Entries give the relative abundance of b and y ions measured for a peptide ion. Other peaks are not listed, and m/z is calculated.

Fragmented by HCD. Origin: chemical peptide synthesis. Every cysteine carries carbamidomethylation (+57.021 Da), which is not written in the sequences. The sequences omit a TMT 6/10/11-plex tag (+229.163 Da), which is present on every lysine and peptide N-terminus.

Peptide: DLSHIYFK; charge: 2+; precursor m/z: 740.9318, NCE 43
  345.197 [999] <b1>
  376.276 [619] <y1>
  458.281 [340] <b2>
  523.344 [330] <y2>
  545.313 [569] <b3>
  682.372 [669] <b4>
  686.407 [460] <y3>
  795.456 [230] <b5>
  799.492 [180] <y4>
  958.520 [80] <b6>

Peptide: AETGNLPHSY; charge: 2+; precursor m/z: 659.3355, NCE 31
  182.081 [10] <y1>
  269.113 [20] <y2>
  301.207 [40] <b1>
  406.172 [100] <y3>
  430.250 [70] <b2>
  503.225 [210] <y4>
  525.282 [110] <b8^2>
  531.298 [50] <b3>
  568.799 [50] <b9^2>
  588.319 [90] <b4>
  616.309 [10] <y5>
  702.362 [999] <b5>
  815.446 [859] <b6>
  912.499 [20] <b7>

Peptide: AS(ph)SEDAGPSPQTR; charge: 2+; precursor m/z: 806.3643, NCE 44
  175.119 [559] <y1>
  276.167 [130] <y2>
  301.207 [440] <b1>
  501.278 [300] <y4>
  588.310 [30] <y5>
  685.363 [130] <y6>
  742.384 [220] <y7>
  799.307 [50] <b5>
  813.421 [999] <y8>
  870.344 [20] <b6>
  927.366 [50] <b7>
  928.448 [130] <y9>
  1057.491 [50] <y10>
  1144.523 [80] <y11>

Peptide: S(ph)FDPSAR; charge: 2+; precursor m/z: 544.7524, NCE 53
  175.119 [999] <y1>
  246.156 [80] <y2>
  333.188 [40] <y3>
  397.169 [30] <b1>
  430.241 [929] <y4>
  659.264 [30] <b3>

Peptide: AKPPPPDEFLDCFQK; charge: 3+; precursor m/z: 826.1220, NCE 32
  301.207 [120] <b1>
  326.205 [10] <y3^2>
  329.736 [390] <b2^2>
  376.276 [480] <y1>
  378.263 [370] <b3^2>
  406.220 [40] <y4^2>
  426.789 [160] <b4^2>
  463.734 [10] <y5^2>
  475.315 [40] <b5^2>
  504.334 [529] <y2>
  520.276 [20] <y6^2>
  523.842 [10] <b6^2>
  581.355 [869] <b7^2>
  593.810 [20] <y7^2>
  645.877 [999] <b8^2>
  651.403 [430] <y3>
  658.465 [819] <b2>
  719.411 [829] <b9^2>
  755.518 [100] <b3>
  764.371 [10] <y10^2>
  775.953 [310] <b10^2>
  811.433 [579] <y4>
  812.898 [220] <y11^2>
  833.466 [589] <b11^2>
  852.571 [10] <b4>
  861.424 [140] <y12^2>
  909.950 [280] <y13^2>
  913.482 [110] <b12^2>
  926.460 [749] <y5>
  987.016 [30] <b13^2>
  1039.544 [280] <y6>
  1051.045 [30] <b14^2>
  1088.579 [30] <y14^2>
  1186.613 [110] <y7>
  1290.746 [70] <b8>
  1315.655 [130] <y8>
  1430.682 [50] <y9>
  1437.814 [50] <b9>
  1527.735 [170] <y10>
  1550.898 [20] <b10>
  1624.788 [110] <y11>
  1665.925 [20] <b11>
  1721.841 [40] <y12>
  1818.893 [40] <y13>

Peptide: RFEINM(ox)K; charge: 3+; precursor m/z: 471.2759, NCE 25
  193.639 [130] <b1^2>
  262.159 [100] <y2^2>
  319.181 [310] <y3^2>
  331.695 [999] <b3^2>
  376.276 [769] <y1>
  388.237 [220] <b4^2>
  445.258 [579] <b5^2>
  518.776 [260] <b6^2>
  523.311 [300] <y2>
  637.354 [320] <y3>
  662.382 [80] <b3>
  750.438 [160] <y4>
  775.466 [120] <b4>
  889.509 [60] <b5>

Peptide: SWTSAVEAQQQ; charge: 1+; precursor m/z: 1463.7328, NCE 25
  275.135 [20] <y2>
  317.202 [60] <b1>
  403.194 [30] <y3>
  474.231 [20] <y4>
  503.282 [140] <b2>
  603.273 [30] <y5>
  604.329 [180] <b3>
  691.361 [170] <b4>
  702.342 [30] <y6>
  762.398 [460] <b5>
  861.467 [989] <b6>
  961.458 [40] <y9>
  990.509 [999] <b7>
  1061.547 [769] <b8>
  1147.538 [70] <y10>
  1189.605 [749] <b9>
  1317.664 [699] <b10>

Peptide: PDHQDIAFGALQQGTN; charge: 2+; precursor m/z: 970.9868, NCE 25
  133.061 [70] <y1>
  234.108 [100] <y2>
  291.130 [70] <y3>
  419.188 [669] <y4>
  442.250 [240] <b2>
  547.247 [450] <y5>
  577.296 [180] <b8^2>
  579.309 [220] <b3>
  605.806 [490] <b9^2>
  641.325 [999] <b10^2>
  660.331 [200] <y6>
  697.867 [400] <b11^2>
  707.367 [160] <b4>
  731.368 [50] <y7>
  761.896 [659] <b12^2>
  788.390 [170] <y8>
  822.394 [420] <b5>
  825.925 [709] <b13^2>
  854.436 [380] <b14^2>
  904.960 [230] <b15^2>
  935.478 [679] <b6>
  1006.516 [729] <b7>
  1153.584 [410] <b8>
  1210.605 [170] <b9>
  1281.642 [240] <b10>
  1394.727 [310] <b11>
  1522.785 [140] <b12>

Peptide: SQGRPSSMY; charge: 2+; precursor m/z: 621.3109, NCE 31
  182.081 [393] <y1>
  313.122 [360] <y2>
  317.202 [311] <b1>
  329.695 [672] <b4^2>
  421.738 [197] <b6^2>
  445.261 [295] <b2>
  465.254 [328] <b7^2>
  502.282 [180] <b3>
  530.774 [999] <b8^2>
  584.238 [737] <y5>
  658.383 [344] <b4>
  797.361 [311] <y7>
  925.420 [459] <y8>

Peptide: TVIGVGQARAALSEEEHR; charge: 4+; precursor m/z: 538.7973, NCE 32
  156.593 [55] <y2^2>
  175.119 [194] <y1>
  285.635 [55] <y4^2>
  312.178 [222] <y2>
  331.218 [83] <b1>
  350.156 [55] <y5^2>
  393.672 [166] <y6^2>
  430.286 [611] <b2>
  441.220 [222] <y3>
  485.243 [55] <y13^3>
  518.266 [55] <y14^3>
  537.273 [28] <y15^3>
  543.370 [194] <b3>
  570.263 [361] <y4>
  591.861 [111] <b10^2>
  600.392 [999] <b4>
  627.380 [694] <b11^2>
  634.821 [139] <y11^2>
  683.922 [500] <b12^2>
  698.850 [166] <y12^2>
  699.460 [111] <b5>
  727.361 [943] <y13^2>
  756.482 [28] <b6>
  776.895 [111] <y14^2>
  786.338 [278] <y6>
  791.959 [250] <b14^2>
  805.406 [555] <y15^2>
  856.481 [83] <b15^2>
  861.948 [28] <y16^2>
  921.002 [55] <b16^2>

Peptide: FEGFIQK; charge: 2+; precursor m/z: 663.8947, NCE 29
  376.276 [679] <y1>
  377.239 [599] <b1>
  504.334 [639] <y2>
  506.281 [999] <b2>
  563.303 [210] <b3>
  617.418 [430] <y3>
  710.371 [529] <b4>
  764.487 [180] <y4>
  821.508 [959] <y5>
  823.455 [509] <b5>
  950.551 [599] <y6>
  951.514 [410] <b6>

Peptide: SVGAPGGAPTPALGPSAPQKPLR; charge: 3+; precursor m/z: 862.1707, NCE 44
  175.119 [120] <y1>
  288.203 [10] <y2>
  317.202 [320] <b1>
  385.256 [130] <y3>
  416.271 [230] <b2>
  473.292 [649] <b3>
  484.316 [40] <y6^2>
  519.835 [20] <y7^2>
  544.329 [999] <b4>
  611.877 [30] <y9^2>
  640.388 [30] <y10^2>
  641.382 [30] <b5>
  696.930 [20] <y11^2>
  698.403 [130] <b6>
  742.514 [40] <y4>
  755.425 [470] <b7>
  780.975 [10] <y13^2>
  826.462 [430] <b8>
  870.572 [10] <y5>
  923.515 [10] <b9>
  967.625 [180] <y6>
  1024.562 [60] <b10>
  1038.662 [50] <y7>
  1125.694 [60] <y8>
  1222.747 [120] <y9>
  1279.768 [200] <y10>
  1392.852 [50] <y11>
  1463.890 [40] <y12>
  1560.942 [90] <y13>
  1759.043 [10] <y15>

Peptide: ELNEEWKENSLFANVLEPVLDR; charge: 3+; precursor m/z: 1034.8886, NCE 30
  175.119 [736] <y1>
  290.146 [53] <y2>
  359.213 [210] <b1>
  403.230 [53] <y3>
  472.297 [105] <b2>
  586.340 [53] <b3>
  599.351 [946] <y5>
  694.385 [368] <b7^2>
  715.382 [105] <b4>
  728.394 [210] <y6>
  758.906 [368] <b8^2>
  815.927 [368] <b9^2>
  841.478 [368] <y7>
  844.425 [263] <b5>
  859.443 [526] <b10^2>
  915.986 [683] <b11^2>
  940.546 [210] <y8>
  989.520 [579] <b12^2>
  1025.038 [421] <b13^2>
  1030.504 [158] <b6>
  1054.589 [315] <y9>
  1082.060 [579] <b14^2>
  1125.626 [421] <y10>
  1130.120 [263] <y17^2>
  1131.594 [631] <b15^2>
  1188.136 [421] <b16^2>
  1194.642 [158] <y18^2>
  1252.657 [999] <b17^2>
  1272.695 [473] <y11>
  1316.184 [105] <y20^2>
  1350.718 [105] <b19^2>
  1372.726 [105] <y21^2>
  1385.779 [105] <y12>
  1387.762 [53] <b7>
  1464.773 [315] <b21^2>
  1472.811 [210] <y13>
  1586.854 [105] <y14>
  1715.896 [53] <y15>